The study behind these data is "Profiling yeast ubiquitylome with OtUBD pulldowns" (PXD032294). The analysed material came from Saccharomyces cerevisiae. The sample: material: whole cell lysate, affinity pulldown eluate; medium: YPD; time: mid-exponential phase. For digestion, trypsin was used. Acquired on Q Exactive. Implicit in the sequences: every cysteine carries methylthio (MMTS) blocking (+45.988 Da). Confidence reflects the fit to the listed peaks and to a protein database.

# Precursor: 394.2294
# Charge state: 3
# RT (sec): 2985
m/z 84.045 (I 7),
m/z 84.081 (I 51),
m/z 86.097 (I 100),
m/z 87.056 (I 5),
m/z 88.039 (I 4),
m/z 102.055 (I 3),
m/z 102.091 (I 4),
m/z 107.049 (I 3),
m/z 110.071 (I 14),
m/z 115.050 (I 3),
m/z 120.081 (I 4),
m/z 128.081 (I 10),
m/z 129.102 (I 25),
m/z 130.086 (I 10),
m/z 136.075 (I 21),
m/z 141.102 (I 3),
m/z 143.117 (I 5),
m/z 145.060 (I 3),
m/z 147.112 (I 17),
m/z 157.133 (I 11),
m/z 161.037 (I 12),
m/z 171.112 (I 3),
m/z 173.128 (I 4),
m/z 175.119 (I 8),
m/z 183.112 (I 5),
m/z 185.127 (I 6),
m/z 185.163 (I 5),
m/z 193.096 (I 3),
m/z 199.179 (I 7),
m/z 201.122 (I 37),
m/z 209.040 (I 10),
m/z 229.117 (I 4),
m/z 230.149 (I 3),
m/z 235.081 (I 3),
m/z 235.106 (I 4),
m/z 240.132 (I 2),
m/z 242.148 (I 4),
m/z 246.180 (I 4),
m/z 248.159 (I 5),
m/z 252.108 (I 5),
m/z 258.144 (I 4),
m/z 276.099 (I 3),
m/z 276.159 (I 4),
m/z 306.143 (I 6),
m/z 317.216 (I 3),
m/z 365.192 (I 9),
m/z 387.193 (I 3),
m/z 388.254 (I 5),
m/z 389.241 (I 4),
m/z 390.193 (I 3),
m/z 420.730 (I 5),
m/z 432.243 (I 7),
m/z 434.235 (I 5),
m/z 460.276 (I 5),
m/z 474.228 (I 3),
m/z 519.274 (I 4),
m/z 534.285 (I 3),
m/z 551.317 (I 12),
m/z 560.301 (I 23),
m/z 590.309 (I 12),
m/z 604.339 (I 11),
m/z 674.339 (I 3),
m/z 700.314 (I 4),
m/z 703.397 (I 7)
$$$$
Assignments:
- 147.112: y1 +K
- 248.159: y2 +T
- 432.243: y4 +PS
- 519.274: y5 +S
- 590.309: y6 +A
- 703.397: y7 +I
- 420.730: y8++ +H
- 129.102: y1-H2O
- 130.086: y1-NH3
- 230.149: y2-H2O
- 199.179: a2
- 365.192: internal-LNH
- 84.081: immonium K-NH3
- 86.097: immonium L/I
- 87.056: immonium N
- 110.071: immonium H
ID: ILNHIASPSTK
Posterior probability: 99%
PTMs: none; Molecular formula: C52H89N15O16; Intensity explained: 48%; From protein: Protein TMA108 (TMA108, P40462); Residues: 629-639; Protein's organism: Saccharomyces cerevisiae; Order not fixed by the main ion series: I1-N3, P8-S9